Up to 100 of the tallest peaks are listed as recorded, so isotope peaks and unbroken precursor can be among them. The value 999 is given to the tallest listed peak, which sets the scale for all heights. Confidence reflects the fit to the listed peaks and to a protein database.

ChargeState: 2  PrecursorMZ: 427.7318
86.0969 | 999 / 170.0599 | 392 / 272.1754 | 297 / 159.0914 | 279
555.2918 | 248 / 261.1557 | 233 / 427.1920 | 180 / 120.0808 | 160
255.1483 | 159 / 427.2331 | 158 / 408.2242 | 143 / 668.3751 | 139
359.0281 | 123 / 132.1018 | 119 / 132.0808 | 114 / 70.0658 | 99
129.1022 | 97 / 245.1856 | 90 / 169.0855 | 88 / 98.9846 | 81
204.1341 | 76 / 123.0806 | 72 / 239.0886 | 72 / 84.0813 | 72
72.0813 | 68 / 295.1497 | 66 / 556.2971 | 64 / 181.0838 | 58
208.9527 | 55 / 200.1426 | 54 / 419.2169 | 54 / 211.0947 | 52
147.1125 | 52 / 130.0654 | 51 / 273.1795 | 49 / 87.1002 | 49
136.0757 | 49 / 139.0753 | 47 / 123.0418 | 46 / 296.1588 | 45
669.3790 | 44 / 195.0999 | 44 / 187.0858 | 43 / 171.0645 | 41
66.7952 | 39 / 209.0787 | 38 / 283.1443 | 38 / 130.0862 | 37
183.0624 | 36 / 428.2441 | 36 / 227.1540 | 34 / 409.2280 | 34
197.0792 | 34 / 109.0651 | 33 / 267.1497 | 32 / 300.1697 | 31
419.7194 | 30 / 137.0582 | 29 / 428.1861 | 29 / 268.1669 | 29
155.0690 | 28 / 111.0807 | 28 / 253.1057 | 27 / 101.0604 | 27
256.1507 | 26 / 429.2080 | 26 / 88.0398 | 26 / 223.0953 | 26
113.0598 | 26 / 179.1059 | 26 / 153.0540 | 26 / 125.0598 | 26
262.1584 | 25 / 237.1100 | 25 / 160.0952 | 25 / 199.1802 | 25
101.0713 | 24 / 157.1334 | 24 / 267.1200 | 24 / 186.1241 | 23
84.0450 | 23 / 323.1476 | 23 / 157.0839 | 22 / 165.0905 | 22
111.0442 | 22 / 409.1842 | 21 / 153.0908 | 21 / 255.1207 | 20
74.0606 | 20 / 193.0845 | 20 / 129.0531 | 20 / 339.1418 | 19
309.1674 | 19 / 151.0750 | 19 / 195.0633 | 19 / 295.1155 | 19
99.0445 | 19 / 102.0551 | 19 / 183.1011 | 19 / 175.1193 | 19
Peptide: WIFFGGK
Conf.: 0.99
Modified residues: none
Theoretical neutral mass: 853.4487 Da
Share of listed intensity explained: 47%
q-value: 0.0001
Protein's organism: Giardia intestinalis
Residues the ladder does not order: none
Fragment ions:
y1: 147.11
y2: 204.13
y3: 261.16
y4: 408.22
y5: 555.29
y6: 668.38
b2: 300.17
y1-H2O: 129.10
y1-NH3: 130.09
y2-H2O: 186.12
a2: 272.18
precursor-NH3^2: 419.22
int FFGG: 409.18
immonium K-NH3: 84.08
immonium L/I: 86.10
immonium F: 120.08
immonium W: 159.09
immonium L/I isotope: 87.10
immonium W isotope: 160.10
y3 isotope: 262.16
a2 isotope: 273.18
y4 isotope: 409.23
precursor-NH3^2 isotope: 419.72
y5 isotope: 556.30
y6 isotope: 669.38

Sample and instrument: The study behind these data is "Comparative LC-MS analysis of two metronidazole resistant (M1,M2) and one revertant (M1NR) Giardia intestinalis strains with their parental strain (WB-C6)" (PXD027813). Material from Giardia lamblia ATCC 50803 was analysed. Proteomic comparison of two UV-mutagenesis-derived, in vitro selected metronidazole-resistant Giardia intestinalis lines (M1, M2) and a spontaneous sensitive revertant (M1NR) with their parental line WB-C6, to find changes underlying metronidazole resistance. Four replicates per line were grown without metronidazole; M1 was also grown with 20 µM metronidazole. Experimental condition: material: trophozoite cells; medium: TYI-S-33; strain: WB-C6; genotype: parental, metronidazole sensitive. Digestion of the proteins employed trypsin. MS/MS on Q Exactive Plus, fragmentation by HCD.